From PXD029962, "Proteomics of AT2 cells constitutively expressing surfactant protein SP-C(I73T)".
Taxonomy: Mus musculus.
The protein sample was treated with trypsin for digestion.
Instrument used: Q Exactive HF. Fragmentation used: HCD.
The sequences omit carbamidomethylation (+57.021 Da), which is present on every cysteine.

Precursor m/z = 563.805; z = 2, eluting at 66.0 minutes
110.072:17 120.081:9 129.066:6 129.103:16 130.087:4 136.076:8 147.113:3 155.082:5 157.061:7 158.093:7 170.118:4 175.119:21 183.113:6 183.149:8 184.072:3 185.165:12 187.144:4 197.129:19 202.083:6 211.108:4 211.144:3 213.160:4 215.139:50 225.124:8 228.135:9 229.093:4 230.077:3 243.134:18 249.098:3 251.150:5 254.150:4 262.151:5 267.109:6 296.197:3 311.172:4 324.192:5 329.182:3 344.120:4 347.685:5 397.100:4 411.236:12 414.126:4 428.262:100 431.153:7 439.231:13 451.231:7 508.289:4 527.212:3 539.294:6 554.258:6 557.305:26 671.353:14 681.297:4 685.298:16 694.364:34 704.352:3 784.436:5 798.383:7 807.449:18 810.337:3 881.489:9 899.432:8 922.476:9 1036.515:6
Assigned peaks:
175.119: y1
508.289: y4
671.353: y5
784.436: y6
881.489: y7
158.093: y1-NH3
157.061: b2-H2O
136.076: imm. Y
Leading candidate: SSAPIYLYGR (confidence 90%)
Bond coverage: 5 of 9
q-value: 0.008
Protein match: Oxygen-regulated protein 1 (Rp1, A0A140LHJ6)
Position in protein: 307-316
Taxon: Mus musculus
Observed mass: 1125.595 Da
Order taken from the database: S1-A3, L7-G9
Likely co-fragmented peptide: LNTIMDYTR (2+, m/z 563.78): b2 228.135, b3 329.182, y3 439.231, y4 554.258, y5 685.298, y6 798.383, y7 899.432